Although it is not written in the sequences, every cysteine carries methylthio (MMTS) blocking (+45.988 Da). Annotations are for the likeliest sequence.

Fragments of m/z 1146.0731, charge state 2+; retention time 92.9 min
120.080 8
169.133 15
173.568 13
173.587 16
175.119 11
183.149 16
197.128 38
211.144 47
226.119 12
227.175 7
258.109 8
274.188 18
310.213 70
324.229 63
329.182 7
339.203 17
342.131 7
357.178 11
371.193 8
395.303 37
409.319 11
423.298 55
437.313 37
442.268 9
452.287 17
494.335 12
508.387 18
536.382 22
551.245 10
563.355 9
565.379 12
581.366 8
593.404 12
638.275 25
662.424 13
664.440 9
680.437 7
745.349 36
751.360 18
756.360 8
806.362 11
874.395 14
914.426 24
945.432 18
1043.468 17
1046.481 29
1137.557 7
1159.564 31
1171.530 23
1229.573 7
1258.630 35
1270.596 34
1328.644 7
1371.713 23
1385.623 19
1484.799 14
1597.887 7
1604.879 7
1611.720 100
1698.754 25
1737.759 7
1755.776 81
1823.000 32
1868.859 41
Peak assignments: y1 at 175.119, y4 at 551.245, y5 at 638.275, y6 at 751.360, y7 at 914.426, y8 at 1043.468, y9 at 1171.530, y10 at 1270.596, y11 at 1385.623, y13 at 1611.720, y13++ at 806.362, y14 at 1698.754, y15 at 1755.776, y16 at 1868.859, b2 at 197.128, b3 at 310.213, b4 at 423.298, b5 at 536.382, b6 at 593.404, b7 at 680.437, y15-H2O at 1737.759, b7-H2O at 662.424, a2 at 169.133, a4 at 395.303, a5 at 508.387, parent-NH3++ at 1137.557, PL-CO internal at 183.149, PL internal at 211.144, LI internal at 227.175, QE internal at 258.109, PLI internal at 324.229, PED internal at 342.131, VQE internal at 357.178, PLIL internal at 437.313, PLILG internal at 494.335, PLILGS internal at 581.366
Proposed sequence: VPLILGSPEDVQEYLSCVQR, probability 99%
Modifications: only the fixed ones; Theoretical neutral mass: 2290.1337 Da; Backbone bonds with an ion: 15 of 19; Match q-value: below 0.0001; Protein: Fructose-1,6-bisphosphatase isozyme 2 (Fbp2, P70695); Protein's organism: Mus musculus; Order not shown by the fragments: V1-P2, P8-E9, C17-Q19

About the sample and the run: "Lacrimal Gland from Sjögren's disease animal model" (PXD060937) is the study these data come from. The biological source of the sample is Mus musculus. Sample details: material: lacrimal gland; strain: NOR/LtJ (NOD-derived); health: Sjögren's disease model (dry eye); time: 38 weeks of age; extract: urea lysate, S-Trap tryptic digest. Cleavage enzyme: trypsin. Which instrument and fragmentation? Orbitrap Fusion ETD and HCD.